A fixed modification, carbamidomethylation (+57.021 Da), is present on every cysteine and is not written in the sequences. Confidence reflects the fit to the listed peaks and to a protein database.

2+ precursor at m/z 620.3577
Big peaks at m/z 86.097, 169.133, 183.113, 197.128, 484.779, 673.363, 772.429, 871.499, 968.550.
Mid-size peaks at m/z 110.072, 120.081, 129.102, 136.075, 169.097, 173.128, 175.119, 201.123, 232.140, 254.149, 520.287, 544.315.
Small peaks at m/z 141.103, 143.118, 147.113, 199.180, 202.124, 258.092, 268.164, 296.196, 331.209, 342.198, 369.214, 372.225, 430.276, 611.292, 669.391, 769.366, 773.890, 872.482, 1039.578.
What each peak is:
imm(L/I)	86.10
int AP-CO	141.10
int AP	169.10
int PV-CO	169.13
a2	173.13
y1	175.12
b2-H2O	183.11
int PV	197.13
b2	201.12
b2+i	202.12
y2	232.14
b3-H2O	254.15
int APV	268.16
int PVV	296.20
y3	331.21
b4	369.21
y4	430.28
y9^2	484.78
y5	544.32
y6	673.36
y7	772.43
y8	871.50
y9	968.55
Leading candidate: LSAPVVENVVGR
P(correct): 99%
PTMs: none
Elemental formula: C54H94N16O17
Error: +2.1 ppm
Cleavages seen: 10 of 11
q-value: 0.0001
Protein match: protein-serine/threonine phosphatase (TGGT1_270320, A0A125YP66)
Position in protein: 275-286
Neutral mass: 1238.701 Da
Stretches of unproven order: L1-S2

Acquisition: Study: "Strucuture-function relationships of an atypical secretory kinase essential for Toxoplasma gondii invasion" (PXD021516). Sampled organism(s): Toxoplasma gondii GT1. RON4 immunoprecipitate run into SDS-PAGE gel, in-gel trypsin digestion, nanoLC (Easy nLC 1000, C18) on Q Exactive Plus Orbitrap. Protease for the digest: trypsin. Spectra from Q Exactive Plus.